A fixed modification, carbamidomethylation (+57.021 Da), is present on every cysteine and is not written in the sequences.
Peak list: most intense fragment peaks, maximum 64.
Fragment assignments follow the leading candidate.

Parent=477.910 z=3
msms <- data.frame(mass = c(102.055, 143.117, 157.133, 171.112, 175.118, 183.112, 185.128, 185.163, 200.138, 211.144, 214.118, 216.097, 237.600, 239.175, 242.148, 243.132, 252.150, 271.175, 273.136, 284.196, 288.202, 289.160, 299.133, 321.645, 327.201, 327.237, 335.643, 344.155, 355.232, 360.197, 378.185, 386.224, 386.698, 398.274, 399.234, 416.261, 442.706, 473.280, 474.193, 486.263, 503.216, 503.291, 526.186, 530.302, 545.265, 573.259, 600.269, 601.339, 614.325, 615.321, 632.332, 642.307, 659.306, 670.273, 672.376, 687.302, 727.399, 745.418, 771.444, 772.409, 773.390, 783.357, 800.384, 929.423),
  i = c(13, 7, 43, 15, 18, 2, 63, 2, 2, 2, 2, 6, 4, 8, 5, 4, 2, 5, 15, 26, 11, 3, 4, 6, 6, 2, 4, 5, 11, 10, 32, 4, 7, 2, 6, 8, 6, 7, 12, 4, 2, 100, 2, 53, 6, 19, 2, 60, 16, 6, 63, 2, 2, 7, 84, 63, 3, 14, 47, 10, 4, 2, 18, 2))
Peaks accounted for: y4+ (503.291), b6+ (687.302), y5+ (632.332), b5+ (573.259), b7+ (800.384), y5-H2O+ (614.325), y6+ (745.418), E immonium (102.055), b4+ (474.193), b6-NH3+ (670.273), a5+ (545.265), y10++ (615.321), int. VNL (327.201), b6++ (344.155), y4-NH3+ (486.263), b6-NH3++ (335.643), b4++ (237.600), y6-H2O+ (727.399), b8+ (929.423), b7-NH3+ (783.357), a6+ (659.306)
Proposed sequence: SDRDVNLES[Formyl]QLK, moderate, 70% or SDRDVNLESQLK[Formyl], very low, 15%
The peaks do not settle the modification site.

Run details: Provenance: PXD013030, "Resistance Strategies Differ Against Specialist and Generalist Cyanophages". Sample conditions: organism: Synechococcus; treatment: cyanophage infection. The proteins were cleaved with trypsin. The instrument in this experiment was Q Exactive; ions were fragmented by HCD.